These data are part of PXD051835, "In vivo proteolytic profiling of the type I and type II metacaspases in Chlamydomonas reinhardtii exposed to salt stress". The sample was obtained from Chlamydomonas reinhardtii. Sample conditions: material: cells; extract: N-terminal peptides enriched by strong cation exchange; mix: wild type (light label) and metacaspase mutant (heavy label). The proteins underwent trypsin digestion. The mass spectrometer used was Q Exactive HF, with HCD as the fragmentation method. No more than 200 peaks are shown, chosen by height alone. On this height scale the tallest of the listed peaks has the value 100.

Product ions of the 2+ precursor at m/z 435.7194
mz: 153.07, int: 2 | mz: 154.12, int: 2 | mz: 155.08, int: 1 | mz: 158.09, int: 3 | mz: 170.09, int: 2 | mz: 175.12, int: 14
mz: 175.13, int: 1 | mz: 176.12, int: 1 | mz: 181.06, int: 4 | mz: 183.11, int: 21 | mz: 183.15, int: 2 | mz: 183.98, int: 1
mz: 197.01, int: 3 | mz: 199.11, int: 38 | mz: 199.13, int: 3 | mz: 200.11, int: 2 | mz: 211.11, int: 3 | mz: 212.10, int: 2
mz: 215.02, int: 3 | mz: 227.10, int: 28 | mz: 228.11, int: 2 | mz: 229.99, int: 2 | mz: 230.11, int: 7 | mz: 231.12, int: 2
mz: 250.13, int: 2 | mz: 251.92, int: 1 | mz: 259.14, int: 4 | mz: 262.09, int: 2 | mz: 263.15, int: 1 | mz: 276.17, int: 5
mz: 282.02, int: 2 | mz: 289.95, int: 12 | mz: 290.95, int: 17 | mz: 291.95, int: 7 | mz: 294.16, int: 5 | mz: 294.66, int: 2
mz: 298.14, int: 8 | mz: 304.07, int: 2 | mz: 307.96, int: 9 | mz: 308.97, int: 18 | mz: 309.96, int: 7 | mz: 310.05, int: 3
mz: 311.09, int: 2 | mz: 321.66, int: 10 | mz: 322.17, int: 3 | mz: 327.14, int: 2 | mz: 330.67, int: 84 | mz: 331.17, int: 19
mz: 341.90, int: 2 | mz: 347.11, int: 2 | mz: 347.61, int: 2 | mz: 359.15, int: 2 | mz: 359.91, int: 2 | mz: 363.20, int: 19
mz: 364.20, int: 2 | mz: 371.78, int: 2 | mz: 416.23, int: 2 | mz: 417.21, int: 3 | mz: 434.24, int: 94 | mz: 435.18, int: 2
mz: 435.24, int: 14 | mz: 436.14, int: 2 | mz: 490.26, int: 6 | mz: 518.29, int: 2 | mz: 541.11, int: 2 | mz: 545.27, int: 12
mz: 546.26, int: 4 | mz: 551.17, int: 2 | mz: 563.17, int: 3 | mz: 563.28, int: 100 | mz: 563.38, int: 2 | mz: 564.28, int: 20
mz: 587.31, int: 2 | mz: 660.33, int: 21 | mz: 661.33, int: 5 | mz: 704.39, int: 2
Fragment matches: y1-NH3 (158.09), y1 (175.12), y1 13C (176.12), a2 (183.11), int. PE-CO (199.11), int. PE-CO 13C (200.11), b2 (211.11), int. PE (227.10), int. PE 13C (228.11), y2-NH3 (259.14), y2 (276.17), int. PEA (298.14), y6-H2O 2+ (321.66), y6-H2O 2+ 13C (322.17), y6 2+ (330.67), y6 2+ 13C (331.17), y3 (363.20), y3 13C (364.20), y4-H2O (416.23), y4-NH3 (417.21), y5-H2O (545.27), y5 (563.28), y5 13C (564.28), y6 (660.33), y6 13C (661.33)
Potential peptides:
1. (-17.03)-QVPEASTR [0.95]
PTMs: cyclisation to pyroglutamate on the N-terminus
Molecular formula: C36H59N11O14
Precursor error: -0.1 ppm
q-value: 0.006
Observed mass: 869.424 Da
Stretches of unproven order: Q1-V2, E4-A5